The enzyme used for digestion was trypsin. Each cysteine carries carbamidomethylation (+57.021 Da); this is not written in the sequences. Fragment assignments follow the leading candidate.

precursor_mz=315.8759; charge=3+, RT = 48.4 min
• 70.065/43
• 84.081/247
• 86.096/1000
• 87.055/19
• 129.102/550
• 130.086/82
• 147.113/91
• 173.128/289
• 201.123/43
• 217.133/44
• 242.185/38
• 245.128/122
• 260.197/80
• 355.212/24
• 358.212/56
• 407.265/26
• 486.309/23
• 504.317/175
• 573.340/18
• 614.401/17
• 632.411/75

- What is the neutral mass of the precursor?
  By the relation M = (m/z − 1.00728) × 3, M is 944.606 Da.

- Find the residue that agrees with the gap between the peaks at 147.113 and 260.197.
  The distance between the peaks is 113.084, which fits the residue mass of leucine or isoleucine (L/I), 113.084.

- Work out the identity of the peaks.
  y1 +K = 147.113, y2 +L = 260.197, y3 +F = 407.265, y4 +P = 504.317, y5 +K = 632.411, b2 +LS = 201.123, y1-H2O = 129.102, y1-NH3 = 130.086, y2-H2O = 242.185, y4-H2O = 486.309, a2 = 173.128, int. PF-CO = 217.133, int. PF = 245.128, int. PFL = 358.212, immonium P = 70.065, immonium K-NH3 = 84.081, immonium L/I = 86.096

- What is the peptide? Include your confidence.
  1) LSLKPFLK, near certain, 99%

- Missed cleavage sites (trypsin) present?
  None.

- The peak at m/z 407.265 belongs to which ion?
  The ion at m/z 407.265 is y3, corresponding to the last 3 residues (FLK), charge 1+.

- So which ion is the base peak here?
  The signal at m/z 86.096 is annotated immonium L/I: the immonium ion of leucine or isoleucine.

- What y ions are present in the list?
  y1, y2, y3, y4 and y5.